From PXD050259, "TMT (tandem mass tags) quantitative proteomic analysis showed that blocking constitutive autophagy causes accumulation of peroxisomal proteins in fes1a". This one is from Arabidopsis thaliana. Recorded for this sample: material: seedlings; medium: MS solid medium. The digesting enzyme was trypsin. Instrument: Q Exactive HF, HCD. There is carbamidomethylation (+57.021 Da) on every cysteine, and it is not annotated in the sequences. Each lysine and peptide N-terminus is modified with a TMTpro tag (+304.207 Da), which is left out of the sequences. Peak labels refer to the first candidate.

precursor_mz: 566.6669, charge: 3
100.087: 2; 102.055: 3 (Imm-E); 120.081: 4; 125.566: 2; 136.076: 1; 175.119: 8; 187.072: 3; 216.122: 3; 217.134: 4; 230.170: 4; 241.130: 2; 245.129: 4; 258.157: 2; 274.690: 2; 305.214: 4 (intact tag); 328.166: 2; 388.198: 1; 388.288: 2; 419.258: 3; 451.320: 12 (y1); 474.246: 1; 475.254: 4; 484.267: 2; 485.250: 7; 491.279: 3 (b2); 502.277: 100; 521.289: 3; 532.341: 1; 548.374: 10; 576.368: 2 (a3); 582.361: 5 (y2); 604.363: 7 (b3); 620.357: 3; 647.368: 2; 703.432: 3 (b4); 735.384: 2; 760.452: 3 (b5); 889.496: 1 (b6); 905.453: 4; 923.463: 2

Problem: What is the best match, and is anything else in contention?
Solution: EGIVGEAGVMK
Chance of being right: 90%

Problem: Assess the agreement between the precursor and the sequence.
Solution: Referenced to the computed m/z of 566.6632, the error is +6.5 ppm.

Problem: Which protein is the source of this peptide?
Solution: T6D22.8 (Q9LN08), residues 943 to 953; the same sequence is also encoded elsewhere (other genes: 3).